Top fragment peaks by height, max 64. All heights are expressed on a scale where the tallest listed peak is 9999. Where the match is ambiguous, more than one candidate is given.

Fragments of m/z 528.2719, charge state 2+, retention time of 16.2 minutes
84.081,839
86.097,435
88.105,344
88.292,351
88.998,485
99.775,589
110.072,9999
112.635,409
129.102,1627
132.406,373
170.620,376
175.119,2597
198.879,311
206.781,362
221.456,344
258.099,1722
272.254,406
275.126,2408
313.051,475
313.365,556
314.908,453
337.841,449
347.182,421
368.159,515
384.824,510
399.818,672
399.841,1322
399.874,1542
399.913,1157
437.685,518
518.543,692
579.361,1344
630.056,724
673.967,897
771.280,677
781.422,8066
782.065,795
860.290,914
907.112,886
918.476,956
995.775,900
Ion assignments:
* 84.08 = imm K-NH3
* 86.10 = imm L/I
* 110.07 = imm H
* 175.12 = y1+
* 275.13 = b2+
* 579.36 = y4+
* 781.42 = y6+
* 918.48 = y7+
Assignment: HHSDLYKR
Assignment confidence: 98%
Modifications: none | Explained intensity: 54% | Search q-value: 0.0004 | Source protein: 60S ribosomal protein L32 (A0A5K4F7C5) | Location: 22-29 | Species: Schistosoma mansoni

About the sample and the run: The sample was sourced from Schistosoma mansoni. Sample details: material: esophageal fragment; time: adult, 45 days after mouse infection. Proteins were cut into peptides with trypsin.